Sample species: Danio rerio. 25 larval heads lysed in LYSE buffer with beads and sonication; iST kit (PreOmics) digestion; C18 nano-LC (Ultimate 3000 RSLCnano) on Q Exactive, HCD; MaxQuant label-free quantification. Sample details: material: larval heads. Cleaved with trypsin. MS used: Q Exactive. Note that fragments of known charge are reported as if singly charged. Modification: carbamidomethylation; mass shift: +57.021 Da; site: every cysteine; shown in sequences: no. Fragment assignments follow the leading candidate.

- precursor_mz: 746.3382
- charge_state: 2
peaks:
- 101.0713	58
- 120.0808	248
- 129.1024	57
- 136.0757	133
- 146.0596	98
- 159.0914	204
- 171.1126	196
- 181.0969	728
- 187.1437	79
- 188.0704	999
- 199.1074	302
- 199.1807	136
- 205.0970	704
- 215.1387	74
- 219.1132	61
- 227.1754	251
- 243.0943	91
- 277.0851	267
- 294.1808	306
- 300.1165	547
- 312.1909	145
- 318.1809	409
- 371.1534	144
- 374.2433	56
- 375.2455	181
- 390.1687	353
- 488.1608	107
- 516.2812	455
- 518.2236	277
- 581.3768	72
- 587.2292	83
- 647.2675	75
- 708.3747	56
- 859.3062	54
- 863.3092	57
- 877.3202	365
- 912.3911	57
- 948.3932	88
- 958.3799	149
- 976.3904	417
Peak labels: y1 (205.0970); y2 (318.1809); y4 (516.2812); b2 (277.0851); b3 (390.1687); b4 (518.2236); b5 (647.2675); b7 (877.3202); b8 (976.3904); b7-H2O (859.3062); b8-CH4SO (912.3911); b8-H2O (958.3799); a8 (948.3932); int. PT-CO (171.1126); int. PT-H2O (181.0969); int. TL-CO (187.1437); int. PT (199.1074); int. TL (215.1387); int. PTL-H2O (294.1808); int. PTL (312.1909); int. QEDD (488.1608); imm(Q) (101.0713); imm(W) (159.0914)
Candidates:
  M[Oxidation]EIQEDDVPTLW | 99%
Modifications: oxidation on M1
Elemental formula: C65H98N14O24S
Calculated mass: 1490.6599 Da
Precursor mass error: +1.3 ppm
Explained intensity: 64%
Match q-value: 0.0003
Protein match: Beta-crystallin B1 (crybb1, Q6DGZ8)
Species: Danio rerio
Observed mass: 1490.662 Da
Specificity: one end was not made by the enzyme
Order not shown by the fragments: M1-E2, P9-T10